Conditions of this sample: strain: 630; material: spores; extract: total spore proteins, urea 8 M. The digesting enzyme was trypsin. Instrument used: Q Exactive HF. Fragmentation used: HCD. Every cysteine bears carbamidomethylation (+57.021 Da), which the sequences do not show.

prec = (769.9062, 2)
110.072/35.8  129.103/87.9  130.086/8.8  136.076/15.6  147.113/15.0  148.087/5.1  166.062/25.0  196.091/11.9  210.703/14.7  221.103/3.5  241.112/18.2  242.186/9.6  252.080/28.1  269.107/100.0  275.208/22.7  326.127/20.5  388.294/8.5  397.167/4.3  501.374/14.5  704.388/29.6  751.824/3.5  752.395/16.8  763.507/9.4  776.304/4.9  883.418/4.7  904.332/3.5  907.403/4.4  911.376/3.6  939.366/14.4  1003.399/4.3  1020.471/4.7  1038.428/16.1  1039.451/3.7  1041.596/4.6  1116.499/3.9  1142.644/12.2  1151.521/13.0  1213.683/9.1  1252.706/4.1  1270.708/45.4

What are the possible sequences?
* MHGATYDYVLLKK 0.99

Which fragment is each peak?
269.107,b2
129.103,y1-H2O
1270.708,y11
110.072,H immonium
704.388,y12++
275.208,y2
326.127,b3
241.112,a2
1038.428,b9
136.076,Y immonium
147.113,y1
501.374,y4
939.366,b8
1151.521,b10
1142.644,y9
242.186,int LK
763.507,y6
1213.683,y10
130.086,y1-NH3
388.294,y3
776.304,b7
1041.596,y8
397.167,b4
1252.706,y11-H2O
911.376,a8

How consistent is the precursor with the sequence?
Calculated m/z 769.9054 implies an error of +1.0 ppm.

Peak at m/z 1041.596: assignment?
m/z 1041.596 is y8: the last 8 residues (YDYVLLKK), charge 1+.